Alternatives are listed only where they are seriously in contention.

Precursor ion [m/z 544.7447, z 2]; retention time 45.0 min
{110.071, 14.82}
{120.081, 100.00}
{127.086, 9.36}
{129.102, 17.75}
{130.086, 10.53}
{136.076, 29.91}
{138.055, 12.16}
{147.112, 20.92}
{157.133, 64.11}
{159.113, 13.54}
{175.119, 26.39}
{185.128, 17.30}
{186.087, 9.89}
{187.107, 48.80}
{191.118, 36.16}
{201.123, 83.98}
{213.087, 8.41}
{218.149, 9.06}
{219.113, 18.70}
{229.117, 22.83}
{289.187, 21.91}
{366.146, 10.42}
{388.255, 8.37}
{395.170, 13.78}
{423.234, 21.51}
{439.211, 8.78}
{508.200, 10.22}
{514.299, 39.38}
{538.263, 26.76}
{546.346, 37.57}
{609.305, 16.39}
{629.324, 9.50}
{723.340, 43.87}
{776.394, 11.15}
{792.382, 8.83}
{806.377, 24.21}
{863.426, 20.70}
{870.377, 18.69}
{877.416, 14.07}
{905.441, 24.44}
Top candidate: FAM(ox)NADTFR
Match probability: 99%
PTMs: oxidation on M3
Elemental formula: C47H69N13O15S
Calculated mass: 1087.4757 Da
Precursor mass error: -0.8 ppm
Bonds covered: 6 of 8
Measured neutral mass: 1087.475 Da
Marked peaks:
mz,ion
120.081,imm(F)
175.119,y1
191.118,a2
219.113,b2
366.146,b3
423.234,y3
538.263,y4
609.305,y5
723.340,y6
806.377,y7-CH4SO
870.377,y7
877.416,y8-CH4SO

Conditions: The digest was prepared with trypsin. Spectra from Q Exactive HF, fragmentation method HCD.